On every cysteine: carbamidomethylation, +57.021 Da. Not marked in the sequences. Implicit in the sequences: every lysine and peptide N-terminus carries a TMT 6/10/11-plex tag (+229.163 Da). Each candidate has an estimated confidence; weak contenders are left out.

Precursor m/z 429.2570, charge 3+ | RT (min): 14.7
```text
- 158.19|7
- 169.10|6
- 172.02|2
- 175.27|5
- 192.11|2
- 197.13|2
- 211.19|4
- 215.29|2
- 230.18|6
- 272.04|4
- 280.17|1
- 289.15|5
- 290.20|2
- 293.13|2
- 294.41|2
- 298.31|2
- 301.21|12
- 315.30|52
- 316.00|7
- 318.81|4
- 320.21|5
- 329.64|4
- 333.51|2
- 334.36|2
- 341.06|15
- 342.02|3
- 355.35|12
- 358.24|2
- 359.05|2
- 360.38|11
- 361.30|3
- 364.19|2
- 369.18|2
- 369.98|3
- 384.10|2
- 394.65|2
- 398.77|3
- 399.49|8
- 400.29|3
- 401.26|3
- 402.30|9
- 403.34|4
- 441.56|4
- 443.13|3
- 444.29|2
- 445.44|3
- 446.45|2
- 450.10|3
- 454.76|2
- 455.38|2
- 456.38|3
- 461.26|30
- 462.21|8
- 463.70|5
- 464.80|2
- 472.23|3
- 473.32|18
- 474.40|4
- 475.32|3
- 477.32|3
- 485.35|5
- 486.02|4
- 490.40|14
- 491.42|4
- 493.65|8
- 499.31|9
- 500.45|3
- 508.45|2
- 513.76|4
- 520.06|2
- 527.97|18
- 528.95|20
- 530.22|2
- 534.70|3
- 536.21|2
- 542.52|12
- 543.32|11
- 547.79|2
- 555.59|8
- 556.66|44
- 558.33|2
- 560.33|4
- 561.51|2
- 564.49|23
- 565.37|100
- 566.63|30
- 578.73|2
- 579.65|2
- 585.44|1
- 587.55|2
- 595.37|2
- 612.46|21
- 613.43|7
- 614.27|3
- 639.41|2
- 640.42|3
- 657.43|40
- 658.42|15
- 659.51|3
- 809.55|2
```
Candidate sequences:
1. ATARPVTAGGR: very strong
Elemental formula: C51[13C]4H97N18[15N]O16
Theoretical neutral mass: 1284.7465 Da
Precursor mass error: +2.1 ppm
Intensity explained: 43%
Protein match: Plectin/eS10 N-terminal domain-containing protein (PCAL00307_LOCUS22697, A0A6U1IYL3)
Species: Pelagomonas calceolata
Order taken from the database: none
Fragment annotation: {"y3": 289.15, "y4": 360.38, "y5": 461.26, "y6": 560.33, "y7": 657.43, "y10^2": 493.65, "b1": 301.21, "b2": 402.30, "b3": 473.32, "b4^2": 315.30, "b8^2": 499.31, "b9^2": 527.97, "b10^2": 556.66, "b4-17": 612.46, "b8-18^2": 490.40, "y4 isotope": 361.30, "y5 isotope": 462.21, "b3 isotope": 474.40, "y6 isotope": 561.51, "b4-17 isotope": 613.43, "y7 isotope": 658.42}

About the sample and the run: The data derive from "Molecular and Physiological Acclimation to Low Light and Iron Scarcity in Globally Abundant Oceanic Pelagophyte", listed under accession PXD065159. Organism of origin: Pelagomonas calceolata. The study examines how the marine pelagophyte Pelagomonas calceolata acclimates to combined iron and light limitation. Cultures grown at high or low light and iron replete, deplete, or iron-resupplied were sampled at day and night for TMT-labelled proteomics, pooled into five TMT 10-plex sets with internal reference channels and fractionated by high-pH chromatography. Digestion protease: trypsin. Which instrument and fragmentation? LTQ Orbitrap Velos and CID. Expect fragment mass errors of up to 0.5 m/z.